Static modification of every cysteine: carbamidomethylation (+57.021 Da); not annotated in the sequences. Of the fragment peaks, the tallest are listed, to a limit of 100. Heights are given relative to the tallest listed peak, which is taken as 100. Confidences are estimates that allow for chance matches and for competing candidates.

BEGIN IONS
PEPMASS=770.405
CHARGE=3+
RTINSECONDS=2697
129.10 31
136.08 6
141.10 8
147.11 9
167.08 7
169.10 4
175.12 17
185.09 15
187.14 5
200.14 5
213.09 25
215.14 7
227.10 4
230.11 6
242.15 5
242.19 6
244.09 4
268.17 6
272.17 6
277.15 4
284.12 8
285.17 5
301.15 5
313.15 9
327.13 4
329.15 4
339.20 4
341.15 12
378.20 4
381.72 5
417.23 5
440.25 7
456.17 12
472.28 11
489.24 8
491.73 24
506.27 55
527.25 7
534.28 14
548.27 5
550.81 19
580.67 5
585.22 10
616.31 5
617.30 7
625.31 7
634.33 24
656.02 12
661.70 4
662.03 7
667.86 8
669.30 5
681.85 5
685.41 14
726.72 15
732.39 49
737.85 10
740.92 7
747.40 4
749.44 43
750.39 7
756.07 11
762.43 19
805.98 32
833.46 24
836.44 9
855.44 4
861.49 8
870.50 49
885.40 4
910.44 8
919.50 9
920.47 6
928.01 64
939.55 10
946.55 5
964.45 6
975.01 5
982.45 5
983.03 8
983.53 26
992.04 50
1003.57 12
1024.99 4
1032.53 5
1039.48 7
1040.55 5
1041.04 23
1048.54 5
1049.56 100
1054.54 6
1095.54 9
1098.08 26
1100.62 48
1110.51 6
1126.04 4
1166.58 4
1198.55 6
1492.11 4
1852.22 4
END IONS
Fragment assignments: 167.08 = int. PS-H2O, 175.12 = y1, 185.09 = int. PS, 200.14 = int. AK, 213.09 = int. PD, 242.15 = int. IQ, 244.09 = int. DQ, 268.17 = int. LPG, 285.17 = int. QR, 313.15 = int. QPS, 327.13 = b3, 339.20 = int. PGLA, 341.15 = int. PDQ, 381.72 = y6^2+, 417.23 = y7^2+, 456.17 = int. PDQD, 489.24 = y4-NH3, 506.27 = y4, 550.81 = y10^2+, 585.22 = int. PDQDE, 617.30 = y5-NH3, 634.33 = y5, 661.70 = y17^3+, 662.03 = y17^3+ iso1, 685.41 = y12^2+, 732.39 = y19^3+, 740.92 = y13-NH3^2+, 749.44 = y13^2+, 762.43 = y6, 805.98 = y14^2+, 833.46 = y7, 861.49 = y15-H2O^2+, 870.50 = y15^2+, 919.50 = y16-NH3^2+, 928.01 = y16^2+, 946.55 = y8, 983.03 = y17-H2O^2+, 983.53 = y17-NH3^2+, 992.04 = y17^2+, 1003.57 = y9, 1040.55 = y18-H2O^2+, 1041.04 = y18-NH3^2+, 1049.56 = y18^2+, 1098.08 = y19^2+, 1100.62 = y10
Peptide call: (+43.01)-APDQDEIQRLPGLAKQPSFR, very high
Formula: C100H161N31O32 | Calculated monoisotopic mass: 2308.1924 Da | Protein match: Lysosomal protective protein (CTSA, P10619) | Order taken from the database: R9-L10, P17-F19

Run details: This sample is of Homo sapiens origin. The sample: clinical group: histologically normal; time: adult; material: natural killer cells; extract: basic reversed-phase peptide fractionation; method: basic reversed-phase fractionation, LTQ Orbitrap Elite; fraction: 08. Fragmentation method: HCD.